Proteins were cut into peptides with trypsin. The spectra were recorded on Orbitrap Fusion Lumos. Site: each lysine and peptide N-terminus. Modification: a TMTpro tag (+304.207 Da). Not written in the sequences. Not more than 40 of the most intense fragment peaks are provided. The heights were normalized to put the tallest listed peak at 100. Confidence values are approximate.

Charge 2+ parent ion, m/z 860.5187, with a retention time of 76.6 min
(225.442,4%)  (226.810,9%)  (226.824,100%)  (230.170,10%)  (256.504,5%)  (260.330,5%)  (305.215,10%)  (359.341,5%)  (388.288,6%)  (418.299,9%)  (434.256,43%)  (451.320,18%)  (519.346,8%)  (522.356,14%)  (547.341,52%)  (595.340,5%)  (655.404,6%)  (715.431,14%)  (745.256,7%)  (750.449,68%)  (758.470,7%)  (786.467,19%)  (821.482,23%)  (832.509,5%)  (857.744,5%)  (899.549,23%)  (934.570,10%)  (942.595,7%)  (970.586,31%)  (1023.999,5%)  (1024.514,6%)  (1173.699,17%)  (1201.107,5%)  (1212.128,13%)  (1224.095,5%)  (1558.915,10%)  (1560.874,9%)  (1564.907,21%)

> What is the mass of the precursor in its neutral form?
1719.023 Da, i.e. (m/z − 1.00728) × 2.

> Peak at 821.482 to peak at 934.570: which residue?
The separation is 113.088, consistent with leucine or isoleucine (L/I) at residue mass 113.084.

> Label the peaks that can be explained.
305.215 (cleaved tag), 434.256 (b1), 451.320 (y1), 519.346 (a2), 522.356 (y2), 547.341 (b2), 715.431 (b4), 750.449 (y4), 758.470 (a5), 786.467 (b5), 821.482 (y5), 899.549 (b6), 934.570 (y6), 942.595 (a7), 970.586 (b7), 1173.699 (y9)

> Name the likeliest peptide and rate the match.
ELPAALAPMAK
Estimated confidence: very high

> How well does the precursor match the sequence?
Calculation gives m/z 860.5198, hence an error of -1.3 ppm.

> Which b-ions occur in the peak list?
b1, b2, b4, b5, b6 and b7.

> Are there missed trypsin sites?
No site was missed.

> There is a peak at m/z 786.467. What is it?
m/z 786.467 is due to b5, that is, the first 5 residues (ELPAA), charge 1+.